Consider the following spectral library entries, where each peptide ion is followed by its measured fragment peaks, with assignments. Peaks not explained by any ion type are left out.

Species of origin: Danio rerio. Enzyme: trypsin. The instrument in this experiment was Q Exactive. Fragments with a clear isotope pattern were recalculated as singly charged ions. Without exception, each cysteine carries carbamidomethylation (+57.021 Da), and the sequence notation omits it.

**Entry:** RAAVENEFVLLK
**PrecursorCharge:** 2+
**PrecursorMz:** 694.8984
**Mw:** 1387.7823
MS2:
102.056 <2> = imm E
120.081 <22> = imm F
129.102 <15> = y1-18
130.086 <11> = y1-17
147.113 <23> = y1
171.112 <2> = internal-AV
199.181 <3> = internal-LL-28
213.160 <1> = internal-VL
216.098 <2> = internal-EN-28
227.176 <1> = internal-LL
242.185 <3> = y2-18
244.094 <2> = internal-EN
260.197 <16> = y2
373.281 <8> = y3
377.180 <2> = b7-17(2+)
472.349 <1> = y4
527.296 <3> = b5
641.334 <3> = b6
742.388 <2> = a7
770.378 <27> = b7
889.453 <3> = a8
917.446 <36> = b8
988.520 <9> = a9
1016.515 <36> = b9
1101.608 <9> = a10
1129.599 <27> = b10
1214.694 <5> = a11
1242.684 <10> = b11
1388.788 <100> = precursor
END
Confidence: 99%

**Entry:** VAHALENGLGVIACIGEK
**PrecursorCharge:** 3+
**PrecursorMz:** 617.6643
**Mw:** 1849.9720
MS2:
102.055 <12> = imm E
110.071 <27> = imm H
129.102 <54> = y1-18
130.086 <18> = y1-17
143.118 <7> = a2
147.113 <35> = y1
157.097 <9> = internal-GV
157.133 <11> = internal-AL-28
185.128 <6> = internal-AL
232.075 <8> = internal-AC
258.146 <6> = y2-18
308.171 <16> = b3
333.176 <23> = y3
345.159 <12> = internal-IAC
379.208 <13> = b4
395.709 <7> = y7(2+)
396.703 <16> = b8(2+)
446.259 <19> = y4
492.295 <6> = b5
606.291 <38> = y5
621.332 <8> = b6
677.326 <100> = y6
790.412 <90> = y7
792.399 <83> = b8
877.482 <6> = a9
889.470 <9> = y8
905.480 <6> = b9
946.504 <67> = y9
962.496 <63> = b10
1061.562 <15> = b11
END
Confidence: 99%

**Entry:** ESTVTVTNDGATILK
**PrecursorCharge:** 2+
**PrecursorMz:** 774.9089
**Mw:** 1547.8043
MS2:
102.055 <10> = a1
129.102 <12> = y1-18
130.086 <9> = y1-17
147.112 <18> = y1
173.128 <22> = internal-TV-28
183.113 <12> = internal-TV-18
189.087 <6> = a2
199.071 <14> = b2-18
201.123 <24> = internal-TV
215.139 <5> = internal-TI
217.082 <7> = b2
230.113 <4> = internal-GAT
260.197 <16> = y2
284.160 <8> = internal-TVT-18
300.119 <73> = b3-18
302.171 <7> = internal-TVT
318.128 <22> = b3
373.281 <7> = y3
389.201 <6> = internal-STVT
399.186 <18> = b4-18
474.329 <10> = y4
500.234 <16> = b5-18
602.386 <24> = y6
831.454 <20> = y8
932.502 <84> = y9
1031.570 <36> = y10
1132.619 <100> = y11
1314.715 <8> = y13-18
END
Confidence: 99%

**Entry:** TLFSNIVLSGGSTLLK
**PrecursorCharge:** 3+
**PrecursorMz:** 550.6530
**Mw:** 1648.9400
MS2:
117.066 <4> = internal-SG-28
120.081 <38> = imm F
129.102 <10> = y1-18
130.086 <8> = y1-17
145.061 <5> = internal-SG
147.113 <14> = y1
173.128 <8> = internal-LS-28
185.165 <7> = internal-IV-28
187.144 <100> = y3(2+)
200.139 <5> = internal-NI-28
201.123 <6> = internal-LS
202.082 <13> = internal-SN
213.160 <4> = internal-IV
215.139 <32> = b2
228.134 <6> = internal-NI
235.107 <4> = internal-FS
260.197 <12> = y2
315.167 <12> = internal-SNI
331.141 <7> = internal-FSN-18
349.150 <17> = internal-FSN
362.206 <8> = b3
373.280 <7> = y3
449.235 <3> = b4
462.233 <11> = internal-LFSN
545.267 <27> = b5-18
563.280 <16> = b5
618.383 <14> = y6
648.369 <9> = a6
658.356 <11> = b6-18
659.346 <15> = b6-17
675.402 <40> = y7
676.369 <48> = b6
744.420 <5> = y8-18
757.425 <4> = b7-18
758.412 <7> = b7-17
762.434 <84> = y8
775.428 <3> = b7
857.507 <4> = y9-18
875.517 <81> = y9
974.581 <8> = y10
END
Confidence: 99%

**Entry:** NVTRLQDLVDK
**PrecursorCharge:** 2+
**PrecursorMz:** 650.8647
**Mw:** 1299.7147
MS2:
101.071 <4> = imm Q
129.102 <28> = y1-18
130.086 <17> = y1-17
147.113 <30> = y1
186.123 <15> = a2
214.119 <5> = b2
244.129 <4> = y2-18
245.113 <2> = y2-17
262.140 <34> = y2
361.208 <6> = y3
414.222 <3> = b7(2+)
471.266 <2> = b4
474.292 <5> = y4
712.405 <3> = b6
827.437 <40> = b7
940.520 <22> = b8
1011.590 <7> = a9
1039.587 <17> = b9
1087.613 <2> = y9
1154.615 <12> = b10
1300.720 <100> = precursor
END
Confidence: 99%

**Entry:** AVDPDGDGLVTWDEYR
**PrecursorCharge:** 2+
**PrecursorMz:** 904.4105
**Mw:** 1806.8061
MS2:
136.076 <33> = imm Y
143.118 <43> = a2
159.091 <6> = imm W
171.113 <37> = b2
173.129 <8> = internal-VT-28
175.119 <24> = y1
185.091 <20> = internal-DP-28
185.164 <7> = internal-LV-28
201.123 <10> = internal-VT
213.087 <30> = internal-DP
213.159 <7> = internal-LV
270.109 <7> = internal-PDG
286.140 <21> = b3
328.113 <13> = internal-DPD
338.181 <22> = y2
385.135 <36> = internal-DPDG
467.224 <23> = y3
527.245 <16> = a6
555.241 <15> = b6
582.249 <16> = y4
670.269 <16> = b7
761.846 <26> = y13(2+)
768.326 <32> = y5
840.368 <6> = b9
869.378 <100> = y6
968.442 <86> = y7
1081.523 <10> = y8
1138.553 <30> = y9
1253.563 <19> = y10
1310.599 <19> = y11
1425.602 <24> = y12
1504.668 <12> = y13-18
END
Confidence: 99%